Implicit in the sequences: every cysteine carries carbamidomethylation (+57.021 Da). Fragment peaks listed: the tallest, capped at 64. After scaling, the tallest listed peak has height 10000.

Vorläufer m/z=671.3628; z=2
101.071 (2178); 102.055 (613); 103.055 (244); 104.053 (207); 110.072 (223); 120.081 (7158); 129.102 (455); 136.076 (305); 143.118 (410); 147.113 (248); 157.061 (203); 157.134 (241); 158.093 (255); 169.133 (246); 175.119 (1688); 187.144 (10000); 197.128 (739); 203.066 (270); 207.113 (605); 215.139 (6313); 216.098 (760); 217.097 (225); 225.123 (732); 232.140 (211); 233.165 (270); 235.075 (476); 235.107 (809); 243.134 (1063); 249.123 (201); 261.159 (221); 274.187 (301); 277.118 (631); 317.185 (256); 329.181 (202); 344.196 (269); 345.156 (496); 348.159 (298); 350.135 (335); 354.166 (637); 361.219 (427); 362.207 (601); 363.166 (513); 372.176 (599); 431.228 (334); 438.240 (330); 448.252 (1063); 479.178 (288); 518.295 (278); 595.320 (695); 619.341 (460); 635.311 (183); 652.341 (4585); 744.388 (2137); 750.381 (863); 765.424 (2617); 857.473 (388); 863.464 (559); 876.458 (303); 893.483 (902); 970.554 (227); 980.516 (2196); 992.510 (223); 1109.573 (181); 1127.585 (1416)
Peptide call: TLFSQLGFSSVR
Confidence: 99%
Elemental formula: C61H96N16O18
Monoisotopic mass: 1340.7089 Da
Explained intensity: 77%
Cleavages seen: 10 of 11
Assignments: 101.07: immonium Q | 120.08: immonium F | 158.09: y1-NH3 | 175.12: y1 | 187.14: a2 | 197.13: b2-H2O | 207.11: FS-CO internal | 215.14: b2 | 216.10: SQ internal | 217.10: FS-H2O internal | 233.17: LF-CO internal | 235.11: FS internal | 261.16: LF internal | 274.19: y2 | 329.18: SQL internal | 344.20: b3-H2O | 345.16: FSQ-H2O internal | 361.22: y3 | 362.21: b3 | 363.17: FSQ internal | 431.23: b4-H2O | 438.24: y8-H2O 2+ | 448.25: y4 | 595.32: y5 | 635.31: y6-NH3 | 652.34: y6 | 765.42: y7 | 876.46: b8-H2O | 893.48: y8 | 980.52: y9 | 1109.57: y10-H2O | 1127.59: y10

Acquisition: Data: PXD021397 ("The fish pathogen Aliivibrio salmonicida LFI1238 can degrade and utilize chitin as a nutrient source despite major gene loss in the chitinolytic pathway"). Taxonomy: Aliivibrio salmonicida LFI1238. Sample details: strain: LFI1238; medium: minimal medium with 1% beta-chitin as sole carbon source; time: mid-exponential phase. Digest: trypsin. The spectra come from Q Exactive, and fragmentation was by HCD.